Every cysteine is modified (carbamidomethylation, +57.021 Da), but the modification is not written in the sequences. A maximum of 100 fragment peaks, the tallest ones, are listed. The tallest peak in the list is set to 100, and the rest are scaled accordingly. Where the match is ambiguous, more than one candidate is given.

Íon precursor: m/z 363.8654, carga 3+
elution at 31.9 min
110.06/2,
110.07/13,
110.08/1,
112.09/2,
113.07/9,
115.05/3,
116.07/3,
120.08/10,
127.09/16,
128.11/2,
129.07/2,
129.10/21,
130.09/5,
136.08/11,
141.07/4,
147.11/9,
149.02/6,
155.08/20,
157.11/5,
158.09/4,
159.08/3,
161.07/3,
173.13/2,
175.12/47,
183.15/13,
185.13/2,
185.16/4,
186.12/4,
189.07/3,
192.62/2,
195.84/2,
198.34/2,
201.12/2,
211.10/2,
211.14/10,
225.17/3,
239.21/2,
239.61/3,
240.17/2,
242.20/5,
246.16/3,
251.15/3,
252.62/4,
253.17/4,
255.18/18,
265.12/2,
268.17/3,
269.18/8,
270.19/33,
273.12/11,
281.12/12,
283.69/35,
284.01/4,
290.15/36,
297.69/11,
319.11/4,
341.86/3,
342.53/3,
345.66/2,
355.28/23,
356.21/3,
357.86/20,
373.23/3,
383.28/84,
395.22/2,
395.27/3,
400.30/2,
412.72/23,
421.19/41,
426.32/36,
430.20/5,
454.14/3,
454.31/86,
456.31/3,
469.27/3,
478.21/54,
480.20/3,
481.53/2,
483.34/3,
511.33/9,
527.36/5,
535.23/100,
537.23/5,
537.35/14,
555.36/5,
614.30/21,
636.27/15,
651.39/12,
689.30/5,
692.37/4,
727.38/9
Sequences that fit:
1. RLLATGGMDR: 99%
Modifications: none
Elemental formula: C44H80N16O14S
Monoisotopic mass: 1088.5761 Da
Intensity explained: 66%
Backbone bonds with an ion: 8 of 9
Protein: Autophagy-related protein 16-1 (ATG16L1, Q676U5)
Position in protein: 335-344
Species: Homo sapiens
Neutral mass: 1088.574 Da
Order taken from the database: R1-L2
Fragment annotation: 112.09 = R-NH3 immonium; 115.05 = internal GG; 127.09 = b2-NH3++; 141.07 = internal TG-H2O; 157.11 = y1-H2O; 158.09 = y1-NH3; 159.08 = internal TG; 161.07 = internal GM-CO; 175.12 = y1; 185.13 = internal LA; 189.07 = internal GM; 211.10 = y3++; 239.61 = y4++; 242.20 = a2; 253.17 = b2-NH3; 269.18 = b5-H2O++; 270.19 = b2; 273.12 = y2-NH3; 290.15 = y2; 297.69 = b6-H2O++; 355.28 = a3; 357.86 = p-H2O+++; 383.28 = b3; 421.19 = y3; 426.32 = a4; 454.31 = b4; 478.21 = y4; 527.36 = a5; 535.23 = y5; 537.35 = b5-H2O; 555.36 = b5; 636.27 = y6; 651.39 = b7-H2O; 689.30 = y7-H2O

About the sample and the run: Taxonomy: Homo sapiens. Spectra were acquired by HCD fragmentation.